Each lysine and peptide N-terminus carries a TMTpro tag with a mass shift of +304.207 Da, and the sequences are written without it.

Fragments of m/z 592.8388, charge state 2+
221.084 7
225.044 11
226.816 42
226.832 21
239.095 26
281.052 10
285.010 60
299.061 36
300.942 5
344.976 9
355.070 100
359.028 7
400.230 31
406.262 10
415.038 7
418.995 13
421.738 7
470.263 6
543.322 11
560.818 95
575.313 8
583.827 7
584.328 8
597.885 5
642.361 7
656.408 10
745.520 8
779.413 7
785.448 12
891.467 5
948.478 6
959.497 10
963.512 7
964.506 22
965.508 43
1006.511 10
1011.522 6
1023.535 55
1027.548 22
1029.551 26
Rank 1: THIEGPAR, probability 0.90
Calculated mass: 1183.6634 Da | Precursor mass error: -0.3 ppm | Intensity explained: 15% | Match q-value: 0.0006 | Source protein: Phosphoribosyltransferase domain-containing protein (Bd3218, Q6MIE3) | Protein positions: 178-185 | Order not shown by the fragments: A7-R8
Ion assignments: y4 (400.230) | y6 (642.361) | y7 (779.413) | b1 (406.262) | b2 (543.322) | b3 (656.408) | b4 (785.448) | b5++ (421.738) | b6++ (470.263) | parent-H2O++ (583.827) | parent-NH3++ (584.328)

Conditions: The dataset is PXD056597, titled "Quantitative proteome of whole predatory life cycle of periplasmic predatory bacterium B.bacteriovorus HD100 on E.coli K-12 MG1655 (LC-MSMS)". Organism of origin: Bdellovibrio bacteriovorus HD100. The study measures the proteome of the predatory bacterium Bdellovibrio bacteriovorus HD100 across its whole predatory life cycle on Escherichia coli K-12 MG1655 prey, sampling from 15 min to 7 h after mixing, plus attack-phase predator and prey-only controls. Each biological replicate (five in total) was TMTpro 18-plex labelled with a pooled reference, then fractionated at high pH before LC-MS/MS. Sample details: strain: HD100 and K-12 MG1655; material: cell pellet; genotype: wild type; medium: Ca/HEPES buffer. For digestion, trypsin was used. Analysis was carried out on Orbitrap Fusion Lumos.